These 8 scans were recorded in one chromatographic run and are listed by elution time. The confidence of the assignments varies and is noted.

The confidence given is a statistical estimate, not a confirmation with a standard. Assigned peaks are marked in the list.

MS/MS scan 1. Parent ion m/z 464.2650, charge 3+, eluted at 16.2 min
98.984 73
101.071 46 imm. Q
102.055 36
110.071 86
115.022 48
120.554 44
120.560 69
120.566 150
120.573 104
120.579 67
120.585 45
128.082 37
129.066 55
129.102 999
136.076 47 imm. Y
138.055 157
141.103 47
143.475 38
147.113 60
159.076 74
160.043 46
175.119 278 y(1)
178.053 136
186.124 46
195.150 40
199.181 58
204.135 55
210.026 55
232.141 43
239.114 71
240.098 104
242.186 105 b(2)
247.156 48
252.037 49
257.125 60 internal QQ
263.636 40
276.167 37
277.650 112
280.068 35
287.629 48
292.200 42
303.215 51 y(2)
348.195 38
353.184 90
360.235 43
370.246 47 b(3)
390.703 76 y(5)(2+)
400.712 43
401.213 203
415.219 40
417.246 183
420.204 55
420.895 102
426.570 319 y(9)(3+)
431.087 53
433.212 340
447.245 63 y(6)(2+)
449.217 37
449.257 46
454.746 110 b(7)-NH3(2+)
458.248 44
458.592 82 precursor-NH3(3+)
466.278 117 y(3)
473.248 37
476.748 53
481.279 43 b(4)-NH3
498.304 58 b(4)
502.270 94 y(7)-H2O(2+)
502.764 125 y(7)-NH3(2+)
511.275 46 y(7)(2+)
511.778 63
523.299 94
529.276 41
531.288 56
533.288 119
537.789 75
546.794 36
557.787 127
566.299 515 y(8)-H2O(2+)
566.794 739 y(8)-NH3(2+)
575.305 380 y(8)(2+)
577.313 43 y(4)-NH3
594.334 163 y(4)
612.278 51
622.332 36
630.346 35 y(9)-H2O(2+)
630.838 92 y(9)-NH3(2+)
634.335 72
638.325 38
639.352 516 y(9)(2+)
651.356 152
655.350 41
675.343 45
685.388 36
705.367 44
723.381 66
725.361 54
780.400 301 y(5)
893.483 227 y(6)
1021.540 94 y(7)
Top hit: IKQQIE(cam)QYKR - 35%; IKQQIEQYK(cam)R - 35%; something else - 30%
Neutral mass: 1389.773 Da

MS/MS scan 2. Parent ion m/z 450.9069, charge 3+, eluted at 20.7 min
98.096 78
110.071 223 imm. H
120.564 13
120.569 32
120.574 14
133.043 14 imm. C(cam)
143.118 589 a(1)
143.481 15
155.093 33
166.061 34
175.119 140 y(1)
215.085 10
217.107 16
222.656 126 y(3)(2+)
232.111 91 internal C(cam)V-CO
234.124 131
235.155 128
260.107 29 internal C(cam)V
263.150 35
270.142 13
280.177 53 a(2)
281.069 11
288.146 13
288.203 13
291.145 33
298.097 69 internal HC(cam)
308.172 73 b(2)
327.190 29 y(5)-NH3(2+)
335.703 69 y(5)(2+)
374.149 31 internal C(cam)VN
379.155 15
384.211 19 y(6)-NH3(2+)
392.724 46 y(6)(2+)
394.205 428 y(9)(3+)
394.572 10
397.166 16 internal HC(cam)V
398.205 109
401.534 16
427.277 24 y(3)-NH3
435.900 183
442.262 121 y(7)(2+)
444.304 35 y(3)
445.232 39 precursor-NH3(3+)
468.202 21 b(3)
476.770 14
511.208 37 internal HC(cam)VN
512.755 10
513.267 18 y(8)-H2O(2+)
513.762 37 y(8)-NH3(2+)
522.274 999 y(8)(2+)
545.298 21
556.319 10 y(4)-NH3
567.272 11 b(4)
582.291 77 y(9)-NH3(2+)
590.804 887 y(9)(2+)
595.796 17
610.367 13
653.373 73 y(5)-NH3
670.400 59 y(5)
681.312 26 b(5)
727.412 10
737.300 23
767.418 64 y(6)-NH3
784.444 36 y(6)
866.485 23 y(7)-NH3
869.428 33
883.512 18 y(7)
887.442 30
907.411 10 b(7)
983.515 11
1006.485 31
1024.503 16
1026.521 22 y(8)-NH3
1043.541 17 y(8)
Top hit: (cam)-IHC(cam)VNPEIRR - 85%; something else - 15%
Neutral mass: 1349.699 Da

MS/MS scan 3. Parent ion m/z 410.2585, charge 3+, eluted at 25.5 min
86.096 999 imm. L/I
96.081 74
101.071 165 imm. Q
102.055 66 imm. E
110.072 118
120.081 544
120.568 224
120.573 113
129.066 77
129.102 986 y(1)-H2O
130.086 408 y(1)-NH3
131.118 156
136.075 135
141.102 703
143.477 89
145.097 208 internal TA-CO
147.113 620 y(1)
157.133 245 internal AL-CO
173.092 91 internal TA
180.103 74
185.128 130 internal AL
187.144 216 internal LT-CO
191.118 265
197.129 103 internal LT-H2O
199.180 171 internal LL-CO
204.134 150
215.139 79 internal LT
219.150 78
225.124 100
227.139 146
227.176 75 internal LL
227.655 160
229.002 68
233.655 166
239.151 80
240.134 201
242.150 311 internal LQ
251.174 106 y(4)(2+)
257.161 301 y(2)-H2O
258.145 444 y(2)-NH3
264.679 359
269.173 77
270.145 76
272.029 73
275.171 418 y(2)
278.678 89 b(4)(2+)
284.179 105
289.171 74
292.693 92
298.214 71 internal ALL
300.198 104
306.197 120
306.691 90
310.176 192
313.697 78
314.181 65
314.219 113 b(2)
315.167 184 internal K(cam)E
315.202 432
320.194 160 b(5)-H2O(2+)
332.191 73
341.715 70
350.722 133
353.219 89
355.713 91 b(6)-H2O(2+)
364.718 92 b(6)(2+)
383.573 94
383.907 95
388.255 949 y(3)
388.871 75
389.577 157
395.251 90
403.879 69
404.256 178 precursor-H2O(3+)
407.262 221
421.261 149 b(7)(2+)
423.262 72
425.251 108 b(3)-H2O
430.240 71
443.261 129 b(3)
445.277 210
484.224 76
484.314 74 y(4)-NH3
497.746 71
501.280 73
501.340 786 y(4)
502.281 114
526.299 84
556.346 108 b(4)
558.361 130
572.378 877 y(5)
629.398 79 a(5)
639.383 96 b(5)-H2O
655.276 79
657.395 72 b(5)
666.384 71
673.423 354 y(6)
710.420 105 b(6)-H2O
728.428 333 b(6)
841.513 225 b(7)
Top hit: KK(cam)ELTALLQK - 45%; K(cam)KELTALLQK - 15%; (cam)-KKELTALLQK - 10%; something else - 30%
Neutral mass: 1227.754 Da

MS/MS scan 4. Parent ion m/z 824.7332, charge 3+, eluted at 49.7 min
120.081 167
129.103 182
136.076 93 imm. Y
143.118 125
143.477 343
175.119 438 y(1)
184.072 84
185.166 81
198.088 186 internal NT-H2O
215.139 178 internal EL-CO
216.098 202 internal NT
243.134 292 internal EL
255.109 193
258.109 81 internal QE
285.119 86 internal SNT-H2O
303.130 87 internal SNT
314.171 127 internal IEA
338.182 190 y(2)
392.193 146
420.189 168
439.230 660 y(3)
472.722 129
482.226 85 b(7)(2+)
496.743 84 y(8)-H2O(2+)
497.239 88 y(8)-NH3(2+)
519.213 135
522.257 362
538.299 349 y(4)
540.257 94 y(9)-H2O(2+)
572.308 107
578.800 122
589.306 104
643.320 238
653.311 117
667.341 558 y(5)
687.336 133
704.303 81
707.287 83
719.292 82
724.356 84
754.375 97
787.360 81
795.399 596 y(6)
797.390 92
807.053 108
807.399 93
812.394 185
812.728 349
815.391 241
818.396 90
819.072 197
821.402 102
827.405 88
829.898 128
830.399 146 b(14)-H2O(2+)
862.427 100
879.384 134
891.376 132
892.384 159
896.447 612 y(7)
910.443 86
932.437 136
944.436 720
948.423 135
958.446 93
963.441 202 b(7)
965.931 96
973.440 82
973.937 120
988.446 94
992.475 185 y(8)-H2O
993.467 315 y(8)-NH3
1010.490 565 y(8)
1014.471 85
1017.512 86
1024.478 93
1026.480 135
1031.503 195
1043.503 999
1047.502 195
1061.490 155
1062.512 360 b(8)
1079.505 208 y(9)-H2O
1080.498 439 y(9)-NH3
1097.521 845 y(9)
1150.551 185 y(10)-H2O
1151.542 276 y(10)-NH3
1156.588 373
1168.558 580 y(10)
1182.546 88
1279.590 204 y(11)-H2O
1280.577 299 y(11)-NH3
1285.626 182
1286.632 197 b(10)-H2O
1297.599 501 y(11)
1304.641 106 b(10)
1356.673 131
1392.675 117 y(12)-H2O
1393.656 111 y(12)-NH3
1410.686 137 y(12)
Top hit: KYELD(cam)QEVIEASNTQEVTYR - 20%; KYELDQE(cam)VIEASNTQEVTYR - 20%; KYE(cam)LDQEVIEASNTQEVTYR - 20%; (cam)-KYELDQEVIEASNTQEVTYR - 10%; something else - 30%
Neutral mass: 2471.178 Da

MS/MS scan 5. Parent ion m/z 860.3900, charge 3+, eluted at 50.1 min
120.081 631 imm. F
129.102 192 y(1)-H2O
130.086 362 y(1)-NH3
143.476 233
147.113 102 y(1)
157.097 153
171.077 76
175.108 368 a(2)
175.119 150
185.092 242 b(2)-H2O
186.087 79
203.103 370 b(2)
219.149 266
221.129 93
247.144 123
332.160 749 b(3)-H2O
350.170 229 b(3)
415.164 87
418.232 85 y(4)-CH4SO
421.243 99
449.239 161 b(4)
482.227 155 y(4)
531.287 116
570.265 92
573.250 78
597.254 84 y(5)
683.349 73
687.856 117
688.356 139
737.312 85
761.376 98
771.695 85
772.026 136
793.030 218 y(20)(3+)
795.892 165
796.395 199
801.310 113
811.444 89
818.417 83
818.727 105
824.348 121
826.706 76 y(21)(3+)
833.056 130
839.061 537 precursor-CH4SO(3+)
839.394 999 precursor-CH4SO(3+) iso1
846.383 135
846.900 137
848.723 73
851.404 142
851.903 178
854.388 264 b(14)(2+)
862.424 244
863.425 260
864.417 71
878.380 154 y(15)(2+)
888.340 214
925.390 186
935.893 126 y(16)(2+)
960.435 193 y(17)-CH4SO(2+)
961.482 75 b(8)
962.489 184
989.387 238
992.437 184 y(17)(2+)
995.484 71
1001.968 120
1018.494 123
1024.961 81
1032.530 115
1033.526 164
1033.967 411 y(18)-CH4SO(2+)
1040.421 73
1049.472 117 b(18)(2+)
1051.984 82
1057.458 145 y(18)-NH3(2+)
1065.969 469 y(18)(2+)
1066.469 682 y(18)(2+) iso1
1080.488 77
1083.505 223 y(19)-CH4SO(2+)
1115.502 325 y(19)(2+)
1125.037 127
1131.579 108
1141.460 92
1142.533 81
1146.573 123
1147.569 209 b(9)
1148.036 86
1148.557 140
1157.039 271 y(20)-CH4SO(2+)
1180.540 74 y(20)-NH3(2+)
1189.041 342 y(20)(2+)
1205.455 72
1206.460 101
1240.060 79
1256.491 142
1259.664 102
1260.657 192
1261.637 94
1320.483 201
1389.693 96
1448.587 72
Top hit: TTFVFLDHWKDTDTSGMDSTM(ox)K - 75%; something else - 25%
Neutral mass: 2578.148 Da

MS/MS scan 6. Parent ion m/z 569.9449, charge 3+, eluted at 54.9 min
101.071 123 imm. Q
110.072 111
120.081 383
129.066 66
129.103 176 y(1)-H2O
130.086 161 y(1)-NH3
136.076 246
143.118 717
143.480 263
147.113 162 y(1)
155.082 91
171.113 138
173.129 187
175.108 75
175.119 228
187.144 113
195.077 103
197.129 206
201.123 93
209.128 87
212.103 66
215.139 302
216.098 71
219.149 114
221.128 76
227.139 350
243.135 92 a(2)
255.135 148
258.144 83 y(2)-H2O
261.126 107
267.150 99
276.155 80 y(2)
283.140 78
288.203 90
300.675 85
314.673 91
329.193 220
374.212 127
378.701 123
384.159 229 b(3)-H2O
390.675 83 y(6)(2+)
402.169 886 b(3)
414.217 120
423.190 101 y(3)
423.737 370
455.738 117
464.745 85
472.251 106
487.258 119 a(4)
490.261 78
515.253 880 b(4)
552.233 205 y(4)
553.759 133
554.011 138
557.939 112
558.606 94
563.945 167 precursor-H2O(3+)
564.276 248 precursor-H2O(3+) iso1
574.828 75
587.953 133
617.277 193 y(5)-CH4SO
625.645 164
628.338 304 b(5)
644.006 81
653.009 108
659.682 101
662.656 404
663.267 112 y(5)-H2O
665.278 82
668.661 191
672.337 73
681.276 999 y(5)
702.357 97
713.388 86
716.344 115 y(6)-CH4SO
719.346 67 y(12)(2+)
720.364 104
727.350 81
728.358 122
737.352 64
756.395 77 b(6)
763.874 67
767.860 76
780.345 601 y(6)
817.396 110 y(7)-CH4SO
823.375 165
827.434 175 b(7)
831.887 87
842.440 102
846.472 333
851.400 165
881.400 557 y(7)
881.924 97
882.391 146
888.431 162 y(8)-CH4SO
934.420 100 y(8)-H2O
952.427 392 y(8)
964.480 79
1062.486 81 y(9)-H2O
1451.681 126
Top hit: (ac)-EVMLLQATVEEM(ox)EK - 85%; something else - 15%
Neutral mass: 1706.813 Da

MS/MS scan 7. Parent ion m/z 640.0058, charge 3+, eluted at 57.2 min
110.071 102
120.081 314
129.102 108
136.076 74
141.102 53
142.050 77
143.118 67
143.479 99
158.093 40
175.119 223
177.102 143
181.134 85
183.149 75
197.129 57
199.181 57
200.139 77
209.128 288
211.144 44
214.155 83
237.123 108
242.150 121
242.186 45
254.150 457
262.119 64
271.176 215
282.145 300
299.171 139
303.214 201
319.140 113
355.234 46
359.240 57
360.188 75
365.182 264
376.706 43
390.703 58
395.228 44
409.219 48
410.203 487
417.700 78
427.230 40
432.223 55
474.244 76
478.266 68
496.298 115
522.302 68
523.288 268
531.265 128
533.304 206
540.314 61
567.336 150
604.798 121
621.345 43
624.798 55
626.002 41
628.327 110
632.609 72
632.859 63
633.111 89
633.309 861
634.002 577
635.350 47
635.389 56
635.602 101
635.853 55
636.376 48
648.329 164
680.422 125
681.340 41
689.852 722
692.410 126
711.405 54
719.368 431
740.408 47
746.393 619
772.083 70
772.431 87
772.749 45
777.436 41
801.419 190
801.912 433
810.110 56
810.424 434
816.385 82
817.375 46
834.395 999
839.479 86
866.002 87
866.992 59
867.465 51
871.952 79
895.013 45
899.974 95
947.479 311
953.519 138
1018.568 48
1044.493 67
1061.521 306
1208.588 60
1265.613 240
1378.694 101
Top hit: no peptide assigned
Neutral mass: 1916.996 Da

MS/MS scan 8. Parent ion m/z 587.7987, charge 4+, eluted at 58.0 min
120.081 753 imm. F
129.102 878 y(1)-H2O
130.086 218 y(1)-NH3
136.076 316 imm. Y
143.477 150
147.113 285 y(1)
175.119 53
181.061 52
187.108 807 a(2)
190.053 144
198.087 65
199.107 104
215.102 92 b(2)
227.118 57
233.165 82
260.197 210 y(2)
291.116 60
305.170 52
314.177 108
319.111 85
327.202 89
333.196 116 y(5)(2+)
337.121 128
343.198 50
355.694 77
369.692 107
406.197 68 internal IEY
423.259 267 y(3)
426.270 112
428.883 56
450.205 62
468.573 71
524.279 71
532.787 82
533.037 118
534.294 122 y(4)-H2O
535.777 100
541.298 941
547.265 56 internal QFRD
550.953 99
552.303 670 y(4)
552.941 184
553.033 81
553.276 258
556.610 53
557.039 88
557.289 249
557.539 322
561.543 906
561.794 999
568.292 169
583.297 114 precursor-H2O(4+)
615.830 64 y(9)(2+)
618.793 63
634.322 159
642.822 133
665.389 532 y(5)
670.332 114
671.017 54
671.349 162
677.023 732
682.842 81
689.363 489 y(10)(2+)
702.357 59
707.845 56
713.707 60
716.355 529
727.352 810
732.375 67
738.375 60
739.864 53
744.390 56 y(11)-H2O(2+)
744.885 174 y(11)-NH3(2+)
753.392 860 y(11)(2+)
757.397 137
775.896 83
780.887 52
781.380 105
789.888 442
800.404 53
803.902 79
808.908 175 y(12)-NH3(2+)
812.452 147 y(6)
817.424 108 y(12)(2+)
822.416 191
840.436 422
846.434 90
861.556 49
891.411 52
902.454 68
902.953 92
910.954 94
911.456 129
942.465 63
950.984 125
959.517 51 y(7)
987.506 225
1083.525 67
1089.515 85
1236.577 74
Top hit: DVK(cam)PMSQQFRDFFIEYLK - 30%; DVKPM(cam)SQQFRDFFIEYLK - 25%; (cam)-DVKPMSQQFRDFFIEYLK - 15%; something else - 30%
Neutral mass: 2347.166 Da

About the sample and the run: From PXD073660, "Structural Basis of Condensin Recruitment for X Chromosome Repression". Species of origin: Caenorhabditis elegans. Conditions of this sample: treatment: BS3 cross-linking; dose: 0.5 mM BS3; extract: in-gel trypsin digest of cross-linked bands. Protease used: trypsin. MS used: Orbitrap Ascend.